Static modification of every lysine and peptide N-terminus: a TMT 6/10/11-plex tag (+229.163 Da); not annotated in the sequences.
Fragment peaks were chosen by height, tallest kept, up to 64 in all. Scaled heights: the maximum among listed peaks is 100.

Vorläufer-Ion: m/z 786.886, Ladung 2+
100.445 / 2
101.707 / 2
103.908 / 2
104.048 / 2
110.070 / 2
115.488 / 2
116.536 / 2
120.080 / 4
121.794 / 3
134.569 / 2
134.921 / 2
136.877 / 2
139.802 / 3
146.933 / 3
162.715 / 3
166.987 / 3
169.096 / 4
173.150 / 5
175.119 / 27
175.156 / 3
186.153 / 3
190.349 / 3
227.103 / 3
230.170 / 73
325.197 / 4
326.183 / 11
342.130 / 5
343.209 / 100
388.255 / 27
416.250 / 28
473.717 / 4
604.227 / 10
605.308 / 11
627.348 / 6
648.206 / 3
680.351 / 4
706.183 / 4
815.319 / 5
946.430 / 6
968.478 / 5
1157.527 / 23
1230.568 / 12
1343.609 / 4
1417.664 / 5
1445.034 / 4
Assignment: WPNPEDFDPAR
How sure: 98%
Modifications: only the fixed ones | Molecular formula: C69[13C]4H102N17[15N]O21 | Theoretical neutral mass: 1571.7571 Da | Intensity explained: 82% | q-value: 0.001 | Species: Canis lupus | Precursor neutral mass: 1571.757 Da
Peaks accounted for:
100.445 / 2 [?]
101.707 / 2 [?]
103.908 / 2 [?]
104.048 / 2 [?]
110.070 / 2 [?]
115.488 / 2 [?]
116.536 / 2 [?]
120.080 / 4 [imm F]
121.794 / 3 [?]
134.569 / 2 [?]
134.921 / 2 [?]
136.877 / 2 [?]
139.802 / 3 [?]
146.933 / 3 [?]
162.715 / 3 [?]
166.987 / 3 [?]
169.096 / 4 [int. PA]
173.150 / 5 [?]
175.119 / 27 [y1]
175.156 / 3 [?]
186.153 / 3 [?]
190.349 / 3 [?]
227.103 / 3 [int. PE]
230.170 / 73 [tag ion]
325.197 / 4 [y3-H2O]
326.183 / 11 [y3-NH3]
342.130 / 5 [int. PED]
343.209 / 100 [y3]
388.255 / 27 [a1]
416.250 / 28 [b1]
473.717 / 4 [y8^2]
604.227 / 10 [int. PEDFD]
605.308 / 11 [y5]
627.348 / 6 [b3]
648.206 / 3 [?]
680.351 / 4 [?]
706.183 / 4 [?]
815.319 / 5 [?]
946.430 / 6 [y8]
968.478 / 5 [b6]
1157.527 / 23 [y10]
1230.568 / 12 [b8]
1343.609 / 4 [?]
1417.664 / 5 [?]
1445.034 / 4 [?]

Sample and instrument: Sample species: Canis lupus familiaris. The sample: strain: MDCK-II. Proteins were subjected to digestion with trypsin. Instrument: Orbitrap Fusion Lumos.